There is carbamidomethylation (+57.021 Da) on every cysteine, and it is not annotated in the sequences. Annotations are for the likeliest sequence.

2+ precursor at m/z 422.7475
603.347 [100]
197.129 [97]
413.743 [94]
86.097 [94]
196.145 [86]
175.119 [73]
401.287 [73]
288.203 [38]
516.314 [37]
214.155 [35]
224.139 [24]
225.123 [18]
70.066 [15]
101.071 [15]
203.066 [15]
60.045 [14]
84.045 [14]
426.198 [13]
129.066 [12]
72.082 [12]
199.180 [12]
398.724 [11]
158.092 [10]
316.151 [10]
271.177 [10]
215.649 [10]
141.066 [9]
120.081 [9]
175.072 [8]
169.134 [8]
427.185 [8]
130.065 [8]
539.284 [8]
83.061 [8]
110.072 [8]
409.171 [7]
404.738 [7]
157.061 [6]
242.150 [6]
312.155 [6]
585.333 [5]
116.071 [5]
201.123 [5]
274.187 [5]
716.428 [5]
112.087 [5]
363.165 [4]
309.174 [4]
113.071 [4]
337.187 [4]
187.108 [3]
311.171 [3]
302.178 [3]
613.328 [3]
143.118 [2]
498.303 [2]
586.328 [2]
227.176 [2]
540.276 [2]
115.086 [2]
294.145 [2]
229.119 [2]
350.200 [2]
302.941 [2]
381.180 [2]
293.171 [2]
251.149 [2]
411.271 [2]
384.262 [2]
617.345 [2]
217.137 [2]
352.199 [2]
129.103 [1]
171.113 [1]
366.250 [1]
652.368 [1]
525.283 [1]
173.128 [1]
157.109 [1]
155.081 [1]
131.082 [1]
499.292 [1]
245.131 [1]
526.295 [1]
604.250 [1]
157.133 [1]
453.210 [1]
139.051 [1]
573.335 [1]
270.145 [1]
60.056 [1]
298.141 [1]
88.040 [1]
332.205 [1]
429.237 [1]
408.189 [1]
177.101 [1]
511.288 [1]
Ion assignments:
175.119  y1 +R
288.203  y2 +L
401.287  y3 +L
516.314  y4 +D
603.347  y5 +S
302.178  y5²⁺
716.428  y6 +L
242.150  b2 +QL
157.109  y1-H2O
158.092  y1-NH3
271.177  y2-NH3
384.262  y3-NH3
498.303  y4-H2O
499.292  y4-NH3
585.333  y5-H2O
293.171  y5-H2O²⁺
224.139  b2-H2O
225.123  b2-NH3
311.171  b3-H2O
312.155  b3-NH3
426.198  b4-H2O
427.185  b4-NH3
539.284  b5-H2O
652.368  b6-H2O
101.071  a1
214.155  a2
413.743  precursor-H2O²⁺
173.128  internal LS-CO
175.072  internal SD-CO
199.180  internal LL-CO
201.123  internal LS
203.066  internal SD
227.176  internal LL
229.119  internal DL
298.141  internal LSD-H2O
316.151  internal LSD
429.237  internal LSDL
60.045  imm S
84.045  imm Q-NH3
86.097  imm L/I
88.040  imm D
112.087  imm R-NH3
Plausible peptides:
1. QLSDLLR (99%)
PTMs: none; Elemental formula: C36H65N11O12; Explained intensity: 67%; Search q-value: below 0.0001; Protein: Transcription elongation factor GreA (greA, Q0RCI8); Residues: 68-74; Protein's organism: Frankia alni; Precursor neutral mass: 843.480 Da

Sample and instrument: Source organism: Frankia alni ACN14a. The sample: strain: ACN14a. Digested with trypsin. Measured on Q Exactive.